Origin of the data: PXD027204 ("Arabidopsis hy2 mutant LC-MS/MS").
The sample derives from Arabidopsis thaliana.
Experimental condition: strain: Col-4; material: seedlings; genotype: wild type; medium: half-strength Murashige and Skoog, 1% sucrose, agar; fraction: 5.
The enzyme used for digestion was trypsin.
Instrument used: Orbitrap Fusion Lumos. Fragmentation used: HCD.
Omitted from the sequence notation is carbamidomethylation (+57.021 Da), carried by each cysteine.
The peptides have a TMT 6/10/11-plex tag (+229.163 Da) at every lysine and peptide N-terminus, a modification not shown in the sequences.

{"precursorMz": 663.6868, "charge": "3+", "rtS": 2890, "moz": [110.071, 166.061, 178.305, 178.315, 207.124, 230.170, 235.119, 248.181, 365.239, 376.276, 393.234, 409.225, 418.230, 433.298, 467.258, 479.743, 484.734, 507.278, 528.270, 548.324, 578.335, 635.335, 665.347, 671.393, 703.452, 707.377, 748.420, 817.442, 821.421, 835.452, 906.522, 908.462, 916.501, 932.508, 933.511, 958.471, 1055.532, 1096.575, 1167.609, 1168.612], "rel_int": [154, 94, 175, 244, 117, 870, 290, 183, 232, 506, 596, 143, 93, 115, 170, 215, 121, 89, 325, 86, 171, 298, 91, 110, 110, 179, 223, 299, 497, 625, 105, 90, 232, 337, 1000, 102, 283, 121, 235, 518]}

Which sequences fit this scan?
NYQISVPHNESDK
ID confidence: near certain

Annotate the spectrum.
376.276 [y1+], 578.335 [y3+], 707.377 [y4+], 821.421 [y5+], 958.471 [y6+], 479.743 [y6++], 1055.532 [y7+], 528.270 [y7++], 507.278 [b2+], 635.335 [b3+], 748.420 [b4+], 835.452 [b5+], 817.442 [b5-H2O+], 916.501 [b6-H2O+], 207.124 [PH-CO internal], 235.119 [PH internal], 110.071 [imm. H], 230.170 [tag ion]

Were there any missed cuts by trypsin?
None were missed.

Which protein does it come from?
Ribosome biogenesis protein BRX1 homolog 1 (BRIX1-1, Q9LE16), residues 213 to 225 (shared; other genes: 4).